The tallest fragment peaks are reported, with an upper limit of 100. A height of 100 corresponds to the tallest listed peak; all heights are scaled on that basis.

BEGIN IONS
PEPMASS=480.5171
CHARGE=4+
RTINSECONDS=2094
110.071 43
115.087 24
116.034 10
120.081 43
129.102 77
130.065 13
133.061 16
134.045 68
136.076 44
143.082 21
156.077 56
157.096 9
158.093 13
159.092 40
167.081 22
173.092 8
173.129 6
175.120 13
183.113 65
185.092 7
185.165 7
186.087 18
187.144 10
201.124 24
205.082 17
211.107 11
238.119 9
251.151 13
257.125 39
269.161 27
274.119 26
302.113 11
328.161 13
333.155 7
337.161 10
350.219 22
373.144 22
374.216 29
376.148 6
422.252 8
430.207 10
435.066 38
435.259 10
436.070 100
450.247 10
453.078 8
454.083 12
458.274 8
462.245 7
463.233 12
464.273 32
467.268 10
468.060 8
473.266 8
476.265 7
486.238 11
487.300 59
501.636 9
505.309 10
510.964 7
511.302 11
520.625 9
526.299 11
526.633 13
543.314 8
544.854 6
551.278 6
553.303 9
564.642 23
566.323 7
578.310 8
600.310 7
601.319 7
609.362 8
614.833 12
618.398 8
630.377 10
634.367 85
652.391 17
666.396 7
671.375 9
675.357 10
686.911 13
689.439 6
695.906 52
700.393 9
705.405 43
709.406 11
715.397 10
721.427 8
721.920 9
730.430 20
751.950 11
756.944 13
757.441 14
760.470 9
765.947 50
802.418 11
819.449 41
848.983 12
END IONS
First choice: AGAHLQGGAKRVIISAPSAD (99%)
Modifications: none
Theoretical neutral mass: 1918.0385 Da
Explained intensity: 19%
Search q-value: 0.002
Source protein: Glyceraldehyde-3-phosphate dehydrogenase (GAPDH, P04406)
Protein positions: 108-127
Organism: Homo sapiens
Measured neutral mass: 1918.039 Da
Ions assigned:
110.071	Imm-H
116.034	y1-18
134.045	y1
205.082	y2
337.161	b4
422.252	a5
450.247	b5
458.274	b14^3
476.265	parent-17^4
510.964	b16^3
511.302	b16^3+i
543.314	b17^3
578.310	b6
630.377	b13^2
671.375	y14^2
686.911	b14^2
721.427	b15-18^2
721.920	b15-17^2
730.430	b15^2
756.944	b16-18^2
757.441	b16-17^2
765.947	b16^2
848.983	b18-18^2

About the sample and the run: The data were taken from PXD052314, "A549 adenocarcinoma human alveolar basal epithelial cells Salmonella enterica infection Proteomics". The study covers Escherichia coli and Homo sapiens. The study asks whether proteasome-derived peptides act as antimicrobial defense peptides and how proteasome composition changes during bacterial infection. A549 lung epithelial cells were infected with Salmonella enterica for 1 or 4 hours in triplicate and analysed by whole-cell shotgun proteomics, peptidomics of proteasome-derived peptides (MAPP) and proteasome pull-down proteomics. Sample details: strain: A549; material: cells. Data were acquired on peptides that had not been treated with a protease. How were the spectra acquired? On Orbitrap Exploris 480, using HCD.